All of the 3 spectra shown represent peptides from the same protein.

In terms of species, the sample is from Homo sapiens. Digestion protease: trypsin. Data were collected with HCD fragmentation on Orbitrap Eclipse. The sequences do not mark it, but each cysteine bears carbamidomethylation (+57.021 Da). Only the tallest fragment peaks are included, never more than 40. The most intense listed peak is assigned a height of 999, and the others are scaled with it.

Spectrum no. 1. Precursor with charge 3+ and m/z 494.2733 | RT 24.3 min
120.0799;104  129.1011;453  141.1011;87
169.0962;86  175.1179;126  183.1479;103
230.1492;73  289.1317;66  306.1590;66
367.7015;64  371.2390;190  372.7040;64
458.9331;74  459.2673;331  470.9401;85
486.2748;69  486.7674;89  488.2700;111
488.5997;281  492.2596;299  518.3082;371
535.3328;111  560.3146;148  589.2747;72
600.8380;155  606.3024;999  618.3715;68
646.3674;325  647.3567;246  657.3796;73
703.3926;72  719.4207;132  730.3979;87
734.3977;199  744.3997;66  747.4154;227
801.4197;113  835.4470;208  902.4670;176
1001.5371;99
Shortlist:
1. RTLFQTKNSVMR	confident
Peak annotations: immonium F at 120.0799, y1 at 175.1179, internal TK at 230.1492, y2-NH3 at 289.1317, y2 at 306.1590, y6^2+ at 367.7015, b3 at 371.2390, b8-H2O^2+ at 486.2748, b8-NH3^2+ at 486.7674, precursor-H2O^3+ at 488.2700, precursor-NH3^3+ at 488.5997, y4 at 492.2596, b4 at 518.3082, y5-NH3 at 589.2747, y5 at 606.3024, a5 at 618.3715, b5 at 646.3674, a6 at 719.4207, y6 at 734.3977, b6 at 747.4154, y7 at 835.4470

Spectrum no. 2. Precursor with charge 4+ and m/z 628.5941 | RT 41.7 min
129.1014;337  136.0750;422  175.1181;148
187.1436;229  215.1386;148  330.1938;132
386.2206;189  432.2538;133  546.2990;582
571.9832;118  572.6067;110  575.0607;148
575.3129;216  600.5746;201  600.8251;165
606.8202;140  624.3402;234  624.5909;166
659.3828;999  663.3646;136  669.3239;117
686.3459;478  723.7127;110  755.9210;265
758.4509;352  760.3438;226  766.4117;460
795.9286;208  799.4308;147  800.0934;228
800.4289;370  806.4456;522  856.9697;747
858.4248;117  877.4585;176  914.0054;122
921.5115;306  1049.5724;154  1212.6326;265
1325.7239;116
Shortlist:
1. LTKDNNLTTGKIYQYVINKER	confident
Peak annotations: immonium Y at 136.0750, y1 at 175.1181, a2 at 187.1436, b2 at 215.1386, y5^2+ at 330.1938, y3 at 432.2538, y4 at 546.2990, y19^4+ at 575.0607, y19^4+ M+1 at 575.3129, y9^2+ at 606.8202, precursor-NH3^4+ at 624.3402, precursor-NH3^4+ M+1 at 624.5909, y5 at 659.3828, y10^2+ at 663.3646, b6-NH3 at 669.3239, b6 at 686.3459, y18^3+ at 723.7127, y12^2+ at 755.9210, y6 at 758.4509, y19^3+ at 766.4117, b14^2+ at 795.9286, b7 at 799.4308, y20^3+ at 800.0934, y20^3+ M+1 at 800.4289, y13^2+ at 806.4456, y14^2+ at 856.9697, b15^2+ at 877.4585, y7 at 921.5115, y8 at 1049.5724, y9 at 1212.6326, y10 at 1325.7239

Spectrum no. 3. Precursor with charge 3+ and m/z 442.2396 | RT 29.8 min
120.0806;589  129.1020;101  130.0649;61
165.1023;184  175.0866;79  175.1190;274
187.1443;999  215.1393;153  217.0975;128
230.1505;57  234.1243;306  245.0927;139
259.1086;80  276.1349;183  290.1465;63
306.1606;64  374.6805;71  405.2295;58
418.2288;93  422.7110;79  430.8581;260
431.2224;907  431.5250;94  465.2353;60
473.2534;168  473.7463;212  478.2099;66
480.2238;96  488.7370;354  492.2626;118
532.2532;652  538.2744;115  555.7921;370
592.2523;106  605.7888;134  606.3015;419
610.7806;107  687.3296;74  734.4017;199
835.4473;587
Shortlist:
1. TLFQTKNSVMR	confident
Peak annotations: immonium F at 120.0806, y1 at 175.1190, a2 at 187.1443, b2 at 215.1393, internal TK at 230.1505, internal FQ at 276.1349, y2 at 306.1606, y3 at 405.2295, y7^2+ at 418.2288, y8-H2O^2+ at 473.2534, y8-NH3^2+ at 473.7463, y4 at 492.2626, y9^2+ at 555.7921, y5 at 606.3015, y6 at 734.4017, y7 at 835.4473

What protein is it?
CTP synthase 1 (CTPS1, P17812).

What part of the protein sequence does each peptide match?
LTKDNNLTTGKIYQYVINKER (82-102), RTLFQTKNSVMR (454-465), TLFQTKNSVMR (455-465).

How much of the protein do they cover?
Coverage = 33/591 residues = 6%.